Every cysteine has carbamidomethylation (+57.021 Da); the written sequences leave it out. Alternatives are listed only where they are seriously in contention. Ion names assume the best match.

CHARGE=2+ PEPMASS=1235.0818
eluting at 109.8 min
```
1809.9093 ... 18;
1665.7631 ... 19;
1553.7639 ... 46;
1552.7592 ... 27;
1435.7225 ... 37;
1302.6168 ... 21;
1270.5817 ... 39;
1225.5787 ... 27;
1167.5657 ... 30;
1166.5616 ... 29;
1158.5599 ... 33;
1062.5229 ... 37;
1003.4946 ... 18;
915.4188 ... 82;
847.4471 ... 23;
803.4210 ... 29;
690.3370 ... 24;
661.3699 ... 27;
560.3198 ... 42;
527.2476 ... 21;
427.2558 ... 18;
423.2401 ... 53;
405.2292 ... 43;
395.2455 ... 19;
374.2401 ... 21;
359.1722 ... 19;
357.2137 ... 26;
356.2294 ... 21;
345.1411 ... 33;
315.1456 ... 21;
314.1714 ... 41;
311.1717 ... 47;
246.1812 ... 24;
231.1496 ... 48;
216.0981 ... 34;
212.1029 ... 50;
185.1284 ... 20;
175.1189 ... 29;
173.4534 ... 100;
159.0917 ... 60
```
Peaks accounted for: 246.1812 = y2 +VK | 374.2401 = y3 +Q | 560.3198 = y4 +W | 661.3699 = y5 +T | 847.4471 = y6 +W | 423.2401 = b3 +KFF | 356.2294 = y3-H2O | 357.2137 = y3-NH3 | 405.2292 = b3-H2O | 395.2455 = a3 | 311.1717 = int. PNV | 359.1722 = int. FPN | 527.2476 = int. PNVTD | 159.0917 = immonium W
Likeliest peptide: KFFPNVTDEEWNDWTWQVK
Reliability: toss-up
Alternative assignments: KFFPDVTDEQWNDWTWQVK, toss-up
Measured neutral mass: 2468.149 Da
Likely also present: SQELGREDSWIYAEIGQCLGR/2 at m/z 1234.09, with 175.1189 = y1 | 216.0981 = b2 | 345.1411 = b3 | 690.3370 = y6 | 803.4210 = y7 | 915.4188 = b8 | 1003.4946 = y9 | 1166.5616 = y10 | 1552.7592 = y13

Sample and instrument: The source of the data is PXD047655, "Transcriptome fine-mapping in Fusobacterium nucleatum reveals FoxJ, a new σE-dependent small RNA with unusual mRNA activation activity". Species: Fusobacterium nucleatum subsp. nucleatum ATCC 23726. Conditions of this sample: strain: ATCC 23726; material: cells; genome: NZ_CP028109.1. The sample was digested using trypsin. Run on Orbitrap Fusion, fragmented with HCD.